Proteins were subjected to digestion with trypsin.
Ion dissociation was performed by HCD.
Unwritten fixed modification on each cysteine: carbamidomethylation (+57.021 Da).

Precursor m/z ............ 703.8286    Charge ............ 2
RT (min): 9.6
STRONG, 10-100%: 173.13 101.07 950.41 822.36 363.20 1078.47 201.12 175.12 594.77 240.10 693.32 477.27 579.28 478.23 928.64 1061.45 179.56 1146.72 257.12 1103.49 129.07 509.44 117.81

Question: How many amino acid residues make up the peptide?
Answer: Number of residues: 12.

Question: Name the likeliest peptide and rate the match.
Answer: SLQQQENTDSTR
Match confidence: very high, 99%
Other possibilities: none close

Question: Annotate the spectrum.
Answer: imm Q at 101.07, a2+ at 173.13, y1+ at 175.12, b2+ at 201.12, int. QQ at 257.12, y3+ at 363.20, y4+ at 478.23, y5+ at 579.28, y10-H2O++ at 594.77, y6+ at 693.32, y7+ at 822.36, y8+ at 950.41, y9-NH3+ at 1061.45, y9+ at 1078.47